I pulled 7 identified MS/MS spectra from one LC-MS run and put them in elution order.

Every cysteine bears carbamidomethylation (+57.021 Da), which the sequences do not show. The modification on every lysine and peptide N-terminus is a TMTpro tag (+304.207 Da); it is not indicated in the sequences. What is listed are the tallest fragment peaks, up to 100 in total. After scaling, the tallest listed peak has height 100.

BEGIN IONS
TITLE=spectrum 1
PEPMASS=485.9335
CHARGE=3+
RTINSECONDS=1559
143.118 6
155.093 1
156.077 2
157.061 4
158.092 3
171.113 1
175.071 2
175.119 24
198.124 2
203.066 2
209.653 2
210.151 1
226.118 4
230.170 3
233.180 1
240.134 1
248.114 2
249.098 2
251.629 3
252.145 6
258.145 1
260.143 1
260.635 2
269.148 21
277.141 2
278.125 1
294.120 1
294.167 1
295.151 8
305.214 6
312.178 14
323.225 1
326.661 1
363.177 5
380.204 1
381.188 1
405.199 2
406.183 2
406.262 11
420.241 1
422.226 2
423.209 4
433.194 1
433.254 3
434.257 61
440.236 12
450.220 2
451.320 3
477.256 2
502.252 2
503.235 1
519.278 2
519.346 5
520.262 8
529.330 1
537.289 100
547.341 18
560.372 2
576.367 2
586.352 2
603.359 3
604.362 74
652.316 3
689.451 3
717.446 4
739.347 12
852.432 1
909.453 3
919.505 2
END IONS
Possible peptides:
1. EIGISDPQHR 0.99
PTMs: only the fixed ones
Share of listed intensity explained: 88%
Protein: Ankyrin repeat and sterile alpha motif domain containing 1A (Anks1a, A0A8I6AJG9)
Precursor neutral mass: 1454.779 Da
Fragment matches: 143.118 is internal IG-CO, 158.092 is y1-NH3, 171.113 is internal IG, 175.071 is internal SD-CO, 175.119 is y1, 198.124 is internal PQ-CO, 203.066 is internal SD, 226.118 is internal PQ, 240.134 is internal GIS-H2O, 258.145 is internal GIS, 260.635 is y4-NH3 2+, 269.148 is y4 2+, 294.167 is y2-H2O, 295.151 is y2-NH3, 305.214 is intact tag, 312.178 is y2, 326.661 is y5 2+, 363.177 is internal PQH, 406.262 is a1, 422.226 is y3-H2O, 423.209 is y3-NH3, 434.257 is b1, 440.236 is y3, 519.278 is y4-H2O, 519.346 is a2, 520.262 is y4-NH3, 529.330 is b2-H2O, 537.289 is y4, 547.341 is b2, 576.367 is a3, 586.352 is b3-H2O, 604.362 is b3, 652.316 is y5, 689.451 is a4, 717.446 is b4, 739.347 is y6, 852.432 is y7, 909.453 is y8, 919.505 is b6

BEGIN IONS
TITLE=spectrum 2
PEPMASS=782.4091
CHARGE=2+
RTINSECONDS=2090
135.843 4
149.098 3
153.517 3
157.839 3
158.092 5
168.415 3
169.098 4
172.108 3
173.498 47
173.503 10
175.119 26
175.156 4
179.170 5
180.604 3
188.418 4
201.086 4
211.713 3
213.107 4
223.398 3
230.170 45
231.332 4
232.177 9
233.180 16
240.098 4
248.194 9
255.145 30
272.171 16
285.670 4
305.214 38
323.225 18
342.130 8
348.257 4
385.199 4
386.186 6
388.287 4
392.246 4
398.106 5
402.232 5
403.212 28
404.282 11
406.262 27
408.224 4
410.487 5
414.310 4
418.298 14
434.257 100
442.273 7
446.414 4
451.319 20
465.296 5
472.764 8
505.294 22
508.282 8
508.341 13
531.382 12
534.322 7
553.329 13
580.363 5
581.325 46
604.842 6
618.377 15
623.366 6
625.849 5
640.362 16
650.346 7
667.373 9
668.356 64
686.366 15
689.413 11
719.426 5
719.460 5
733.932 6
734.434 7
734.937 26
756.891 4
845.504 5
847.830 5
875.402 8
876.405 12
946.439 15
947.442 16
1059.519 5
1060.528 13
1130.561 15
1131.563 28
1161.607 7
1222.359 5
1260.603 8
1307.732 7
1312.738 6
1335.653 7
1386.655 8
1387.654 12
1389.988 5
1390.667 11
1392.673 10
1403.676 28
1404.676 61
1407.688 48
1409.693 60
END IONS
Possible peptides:
1. EALAGGGTAEMPR 0.99
PTMs: only the fixed ones
Share of listed intensity explained: 29%
Protein: AMP deaminase (Ampd3, A0A8I6A9F8)
Precursor neutral mass: 1562.804 Da
Fragment matches: 158.092 is y1-NH3, 175.119 is y1, 255.145 is y2-NH3, 272.171 is y2, 305.214 is intact tag, 385.199 is y3-H2O, 386.186 is y3-NH3, 403.212 is y3, 406.262 is a1, 434.257 is b1, 505.294 is b2, 618.377 is b3, 689.413 is b4, 875.402 is y9, 946.439 is y10, 947.442 is y10 13C, 1059.519 is y11, 1130.561 is y12, 1161.607 is b10

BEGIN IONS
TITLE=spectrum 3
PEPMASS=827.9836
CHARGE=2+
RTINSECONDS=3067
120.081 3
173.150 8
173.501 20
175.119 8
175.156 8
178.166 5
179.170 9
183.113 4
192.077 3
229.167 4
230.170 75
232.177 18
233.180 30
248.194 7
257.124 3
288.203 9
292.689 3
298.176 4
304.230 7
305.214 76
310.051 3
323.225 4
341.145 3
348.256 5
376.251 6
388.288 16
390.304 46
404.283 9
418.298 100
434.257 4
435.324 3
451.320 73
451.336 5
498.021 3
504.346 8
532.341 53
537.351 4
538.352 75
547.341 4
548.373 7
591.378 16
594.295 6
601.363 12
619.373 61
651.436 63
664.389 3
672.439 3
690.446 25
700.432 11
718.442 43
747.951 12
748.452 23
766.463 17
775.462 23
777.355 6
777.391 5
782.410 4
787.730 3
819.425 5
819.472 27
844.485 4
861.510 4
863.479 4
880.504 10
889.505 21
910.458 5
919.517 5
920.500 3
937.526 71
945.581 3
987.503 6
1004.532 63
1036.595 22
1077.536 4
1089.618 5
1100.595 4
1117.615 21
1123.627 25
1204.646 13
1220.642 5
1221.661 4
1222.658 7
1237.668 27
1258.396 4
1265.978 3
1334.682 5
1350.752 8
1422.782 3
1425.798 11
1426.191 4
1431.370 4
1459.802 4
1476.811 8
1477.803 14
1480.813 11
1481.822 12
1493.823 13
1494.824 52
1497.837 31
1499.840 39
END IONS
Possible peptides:
1. LNSVGNDLSK 0.99
PTMs: only the fixed ones
Share of listed intensity explained: 64%
Protein: Integrin beta (Itgb8, A0ABK0L719)
Precursor neutral mass: 1653.953 Da
Fragment matches: 305.214 is intact tag, 390.304 is a1, 418.298 is b1, 451.320 is y1, 504.346 is a2, 532.341 is b2, 538.352 is y2, 591.378 is a3, 601.363 is b3-H2O, 619.373 is b3, 651.436 is y3, 690.446 is a4, 700.432 is b4-H2O, 718.442 is b4, 748.452 is y4-H2O, 766.463 is y4, 775.462 is b5, 819.472 is parent-NH3 2+, 861.510 is a6, 863.479 is y5-NH3, 880.504 is y5, 889.505 is b6, 919.517 is y6-H2O, 920.500 is y6-NH3, 937.526 is y6, 987.503 is b7-NH3, 1004.532 is b7, 1036.595 is y7, 1089.618 is a8, 1100.595 is b8-NH3, 1117.615 is b8, 1123.627 is y8, 1204.646 is b9, 1220.642 is y9-NH3, 1237.668 is y9

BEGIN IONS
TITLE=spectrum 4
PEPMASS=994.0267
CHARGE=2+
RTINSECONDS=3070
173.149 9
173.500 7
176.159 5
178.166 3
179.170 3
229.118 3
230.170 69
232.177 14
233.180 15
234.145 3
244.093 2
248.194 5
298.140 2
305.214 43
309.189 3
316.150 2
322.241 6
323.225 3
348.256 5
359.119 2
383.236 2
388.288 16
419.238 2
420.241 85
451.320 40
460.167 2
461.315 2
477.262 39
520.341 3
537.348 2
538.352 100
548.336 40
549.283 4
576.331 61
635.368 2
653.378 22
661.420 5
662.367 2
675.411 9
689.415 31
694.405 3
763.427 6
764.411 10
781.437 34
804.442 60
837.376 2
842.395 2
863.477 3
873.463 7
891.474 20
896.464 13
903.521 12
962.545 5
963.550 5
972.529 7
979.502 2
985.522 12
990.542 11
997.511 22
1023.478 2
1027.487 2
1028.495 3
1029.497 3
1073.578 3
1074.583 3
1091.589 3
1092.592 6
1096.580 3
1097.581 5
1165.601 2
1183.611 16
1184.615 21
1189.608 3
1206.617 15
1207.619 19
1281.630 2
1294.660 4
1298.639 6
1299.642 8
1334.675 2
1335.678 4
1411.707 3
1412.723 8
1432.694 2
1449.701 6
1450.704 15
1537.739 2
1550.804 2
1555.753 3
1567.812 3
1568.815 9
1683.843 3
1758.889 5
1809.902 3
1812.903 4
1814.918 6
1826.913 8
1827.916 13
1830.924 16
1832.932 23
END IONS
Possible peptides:
1. DGVLDSVTDQDSK 0.99
PTMs: only the fixed ones
Share of listed intensity explained: 69%
Precursor neutral mass: 1986.039 Da
Fragment matches: 229.118 is internal LD, 244.093 is internal DQ, 298.140 is internal LDS-H2O, 305.214 is intact tag, 316.150 is internal LDS, 359.119 is internal DQD, 420.241 is b1, 451.320 is y1, 460.167 is internal TDQD, 477.262 is b2, 520.341 is y2-H2O, 538.352 is y2, 548.336 is a3, 576.331 is b3, 635.368 is y3-H2O, 653.378 is y3, 661.420 is a4, 689.415 is b4, 763.427 is y4-H2O, 764.411 is y4-NH3, 781.437 is y4, 804.442 is b5, 863.477 is a6, 873.463 is b6-H2O, 891.474 is b6, 896.464 is y5, 962.545 is a7, 963.550 is a7 13C, 972.529 is b7-H2O, 979.502 is y6-H2O, 985.522 is parent-NH3 2+, 990.542 is b7, 997.511 is y6, 1073.578 is b8-H2O, 1074.583 is b8-H2O 13C, 1091.589 is b8, 1096.580 is y7, 1165.601 is y8-H2O, 1183.611 is y8, 1184.615 is y8 13C, 1206.617 is b9, 1207.619 is b9 13C, 1298.639 is y9, 1299.642 is y9 13C, 1334.675 is b10, 1449.701 is b11, 1567.812 is y12
Probably co-isolated: RVDIDEFDENK (2+, m/z 994.53): 675.411 is b3, 694.405 is y3, 903.521 is b5, 1294.660 is b8, 1537.739 is b10

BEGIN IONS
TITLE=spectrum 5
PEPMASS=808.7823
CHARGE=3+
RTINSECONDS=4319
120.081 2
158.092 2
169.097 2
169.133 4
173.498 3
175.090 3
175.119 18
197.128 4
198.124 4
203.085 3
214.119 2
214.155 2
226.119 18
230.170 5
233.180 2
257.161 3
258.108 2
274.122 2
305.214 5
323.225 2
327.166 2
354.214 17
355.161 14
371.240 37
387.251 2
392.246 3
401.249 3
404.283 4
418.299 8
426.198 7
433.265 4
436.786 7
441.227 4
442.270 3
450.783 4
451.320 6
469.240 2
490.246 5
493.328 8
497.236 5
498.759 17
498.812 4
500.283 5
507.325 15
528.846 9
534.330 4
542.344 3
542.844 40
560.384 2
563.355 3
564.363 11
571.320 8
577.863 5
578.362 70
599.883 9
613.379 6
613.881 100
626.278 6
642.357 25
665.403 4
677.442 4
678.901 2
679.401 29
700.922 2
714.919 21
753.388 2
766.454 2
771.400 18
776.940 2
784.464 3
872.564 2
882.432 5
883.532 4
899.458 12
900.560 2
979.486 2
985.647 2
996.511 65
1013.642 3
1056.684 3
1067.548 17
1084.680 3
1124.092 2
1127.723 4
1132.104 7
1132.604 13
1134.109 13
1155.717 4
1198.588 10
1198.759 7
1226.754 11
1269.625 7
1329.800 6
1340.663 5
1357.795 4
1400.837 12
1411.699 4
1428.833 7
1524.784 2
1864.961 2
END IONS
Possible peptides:
1. VRPGSVLAAAMAPQEAAEPVR 0.99
PTMs: only the fixed ones
Share of listed intensity explained: 84%
Protein: G protein-regulated inducer of neurite outgrowth 1 (Gprin1, A0A8I6AJM0)
Precursor neutral mass: 2423.325 Da
Fragment matches: 158.092 is y1-NH3, 169.097 is internal AP, 169.133 is internal PV-CO, 175.090 is internal AM-CO, 175.119 is y1, 197.128 is internal PV, 198.124 is internal PQ-CO, 203.085 is internal AM, 214.119 is internal AAA, 226.119 is internal PQ, 257.161 is y2-NH3, 258.108 is internal QE, 274.122 is internal AAM, 305.214 is intact tag, 354.214 is y3-NH3, 355.161 is internal PQE, 371.240 is y3, 392.246 is b5-H2O 2+, 401.249 is b5 2+, 404.283 is b1, 426.198 is internal APQE, 441.227 is y8-H2O 2+, 442.270 is b6-NH3 2+, 450.783 is b6 2+, 490.246 is y9-NH3 2+, 497.236 is internal PQEAA, 498.759 is y9 2+, 498.812 is b7-NH3 2+, 500.283 is y4, 507.325 is b7 2+, 534.330 is b8-NH3 2+, 542.844 is b8 2+, 560.384 is b2, 571.320 is y5, 578.362 is b9 2+, 613.881 is b10 2+, 626.278 is internal PQEAAE, 642.357 is y6, 679.401 is b11 2+, 714.919 is b12 2+, 753.388 is y7-H2O, 771.400 is y7, 784.464 is b5-NH3, 872.564 is a6, 882.432 is y8-NH3, 883.532 is b6-NH3, 899.458 is y8, 900.560 is b6, 979.486 is y9-NH3, 985.647 is a7, 996.511 is y9, 1013.642 is b7, 1056.684 is a8, 1067.548 is y10, 1084.680 is b8, 1127.723 is a9, 1155.717 is b9, 1198.588 is y11, 1198.759 is a10, 1226.754 is b10, 1269.625 is y12, 1329.800 is a11, 1340.663 is y13, 1357.795 is b11, 1400.837 is a12, 1411.699 is y14, 1428.833 is b12, 1524.784 is y15, 1864.961 is y19

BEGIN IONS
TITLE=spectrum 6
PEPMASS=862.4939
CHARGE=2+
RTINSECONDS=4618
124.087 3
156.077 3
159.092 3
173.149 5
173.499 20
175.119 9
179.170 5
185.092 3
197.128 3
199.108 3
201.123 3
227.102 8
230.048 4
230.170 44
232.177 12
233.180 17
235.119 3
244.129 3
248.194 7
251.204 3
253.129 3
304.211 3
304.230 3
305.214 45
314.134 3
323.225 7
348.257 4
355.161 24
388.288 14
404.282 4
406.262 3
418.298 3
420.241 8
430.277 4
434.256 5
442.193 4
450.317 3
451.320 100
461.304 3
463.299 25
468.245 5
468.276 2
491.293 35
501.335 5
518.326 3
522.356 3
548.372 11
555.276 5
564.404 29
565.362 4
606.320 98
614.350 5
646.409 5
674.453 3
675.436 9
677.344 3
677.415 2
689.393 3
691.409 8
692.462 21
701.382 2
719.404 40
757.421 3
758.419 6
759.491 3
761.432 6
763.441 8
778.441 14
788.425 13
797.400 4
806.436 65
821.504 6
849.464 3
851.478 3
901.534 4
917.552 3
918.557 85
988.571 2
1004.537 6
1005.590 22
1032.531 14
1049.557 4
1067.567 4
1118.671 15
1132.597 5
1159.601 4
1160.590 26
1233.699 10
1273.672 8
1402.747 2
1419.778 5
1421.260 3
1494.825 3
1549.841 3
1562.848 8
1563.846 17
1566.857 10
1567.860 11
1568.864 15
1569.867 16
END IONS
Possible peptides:
1. WDLSPEQIK 0.99
PTMs: only the fixed ones
Share of listed intensity explained: 66%
Protein: Neurolysin, mitochondrial (Nln, P42676)
Precursor neutral mass: 1722.973 Da
Fragment matches: 159.092 is imm(W), 185.092 is internal SP, 199.108 is internal PE-CO, 201.123 is internal LS, 227.102 is internal PE, 305.214 is intact tag, 314.134 is internal SPE, 355.161 is internal PEQ, 442.193 is internal SPEQ, 451.320 is y1, 463.299 is a1, 468.245 is internal PEQI, 491.293 is b1, 564.404 is y2, 606.320 is b2, 674.453 is y3-H2O, 675.436 is y3-NH3, 691.409 is a3, 692.462 is y3, 719.404 is b3, 778.441 is a4, 788.425 is b4-H2O, 806.436 is b4, 821.504 is y4, 901.534 is y5-NH3, 918.557 is y5, 988.571 is y6-NH3, 1004.537 is a6, 1005.590 is y6, 1032.531 is b6, 1118.671 is y7, 1132.597 is a7, 1160.590 is b7, 1233.699 is y8, 1273.672 is b8

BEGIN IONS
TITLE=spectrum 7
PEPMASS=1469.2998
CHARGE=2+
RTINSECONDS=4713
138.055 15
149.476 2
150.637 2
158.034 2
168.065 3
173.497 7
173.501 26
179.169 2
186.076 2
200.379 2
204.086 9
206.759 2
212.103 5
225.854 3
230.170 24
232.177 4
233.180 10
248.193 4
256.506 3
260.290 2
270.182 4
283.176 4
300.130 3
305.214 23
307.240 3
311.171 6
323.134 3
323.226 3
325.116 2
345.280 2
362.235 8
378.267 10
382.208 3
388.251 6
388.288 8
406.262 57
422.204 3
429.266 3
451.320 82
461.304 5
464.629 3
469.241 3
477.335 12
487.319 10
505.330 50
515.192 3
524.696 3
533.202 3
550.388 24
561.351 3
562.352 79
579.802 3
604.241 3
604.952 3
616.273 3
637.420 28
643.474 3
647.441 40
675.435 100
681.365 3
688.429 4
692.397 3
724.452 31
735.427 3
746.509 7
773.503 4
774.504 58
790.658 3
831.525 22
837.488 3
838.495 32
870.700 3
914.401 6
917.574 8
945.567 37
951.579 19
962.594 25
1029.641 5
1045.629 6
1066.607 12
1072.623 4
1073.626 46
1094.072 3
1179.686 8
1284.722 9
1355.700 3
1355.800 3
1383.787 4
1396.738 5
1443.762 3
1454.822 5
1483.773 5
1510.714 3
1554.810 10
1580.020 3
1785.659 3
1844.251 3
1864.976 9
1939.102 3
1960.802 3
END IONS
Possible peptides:
1. TVGIVGNQPNVASGCLDINSSVK 0.99
PTMs: only the fixed ones
Share of listed intensity explained: 75%
Protein: Propionyl-CoA carboxylase beta chain, mitochondrial (Pccb, P07633)
Precursor neutral mass: 2936.585 Da
Fragment matches: 212.103 is internal PN, 270.182 is internal VGI, 300.130 is internal GNQ, 305.214 is intact tag, 311.171 is internal PNV, 378.267 is a1, 382.208 is internal PNVA, 406.262 is b1, 451.320 is y1, 469.241 is internal PNVAS, 477.335 is a2, 487.319 is b2-H2O, 505.330 is b2, 550.388 is y2, 562.352 is b3, 637.420 is y3, 647.441 is a4, 675.435 is b4, 724.452 is y4, 746.509 is a5, 774.504 is b5, 831.525 is b6, 838.495 is y5, 917.574 is a7, 945.567 is b7, 951.579 is y6, 1045.629 is a8, 1066.607 is y7, 1073.626 is b8, 1179.686 is y8, 1284.722 is b10, 1355.800 is a11, 1383.787 is b11, 1396.738 is y10, 1454.822 is b12, 1483.773 is y11, 1554.810 is y12, 1864.976 is y15

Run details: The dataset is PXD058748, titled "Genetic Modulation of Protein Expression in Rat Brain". The biological material was derived from Rattus norvegicus. Conditions of this sample: material: whole brain. The enzyme used for digestion was trypsin. The instrument was Orbitrap Fusion, and the fragmentation method was HCD.